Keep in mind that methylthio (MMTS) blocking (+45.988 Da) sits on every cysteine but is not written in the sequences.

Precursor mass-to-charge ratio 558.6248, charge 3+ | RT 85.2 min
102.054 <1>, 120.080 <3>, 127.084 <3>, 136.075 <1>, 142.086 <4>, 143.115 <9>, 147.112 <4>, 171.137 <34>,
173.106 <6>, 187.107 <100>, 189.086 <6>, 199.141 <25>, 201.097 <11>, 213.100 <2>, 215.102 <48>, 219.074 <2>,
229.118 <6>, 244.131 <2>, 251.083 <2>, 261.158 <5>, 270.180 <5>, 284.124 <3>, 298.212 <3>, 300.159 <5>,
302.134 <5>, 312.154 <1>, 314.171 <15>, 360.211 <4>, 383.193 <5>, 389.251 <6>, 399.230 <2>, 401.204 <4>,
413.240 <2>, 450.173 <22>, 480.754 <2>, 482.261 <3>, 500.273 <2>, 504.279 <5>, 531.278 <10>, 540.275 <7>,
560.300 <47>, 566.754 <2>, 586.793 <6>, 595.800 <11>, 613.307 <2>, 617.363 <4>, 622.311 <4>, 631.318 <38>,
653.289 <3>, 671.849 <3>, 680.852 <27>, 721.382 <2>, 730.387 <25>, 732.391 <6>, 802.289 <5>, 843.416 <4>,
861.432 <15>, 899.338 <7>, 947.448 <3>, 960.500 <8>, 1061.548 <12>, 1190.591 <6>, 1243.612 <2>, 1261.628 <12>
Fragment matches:
102.054 immonium E
147.112 y1
187.107 a2
215.102 b2
229.118 internal VE
244.131 y2-NH3
261.158 y2
270.180 internal VVA
284.124 internal AET-H2O
298.212 internal VVV
302.134 internal AET
314.171 b3
389.251 y3
401.204 internal VAET
413.240 b4
480.754 y8²⁺
504.279 y4
531.278 y9²⁺
586.793 y10-H2O²⁺
595.800 y10²⁺
617.363 y5
622.311 y11-H2O²⁺
631.318 y11²⁺
671.849 y12-H2O²⁺
680.852 y12²⁺
721.382 y13-H2O²⁺
730.387 y13²⁺
732.391 y6
843.416 y7-H2O
861.432 y7
960.500 y8
1061.548 y9
1190.591 y10
1243.612 y11-H2O
1261.628 y11
Likeliest peptide: DVVVAETVEDIDKNK
Match confidence: 0.99
Mods: none
Molecular formula: C71H120N18O28
Calculated mass: 1672.8519 Da
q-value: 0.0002
From protein: Reticulocalbin-3 (HPBE_LOCUS7240, A0A183FJM4)
Protein's organism: Heligmosomoides polygyrus
Neutral mass: 1672.853 Da

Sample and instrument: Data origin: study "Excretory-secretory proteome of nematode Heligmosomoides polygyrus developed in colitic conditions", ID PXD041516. The sample is from Heligmosomoides polygyrus bakeri. The proteins had been digested by trypsin. Measurements were performed with LTQ Orbitrap Elite as the instrument.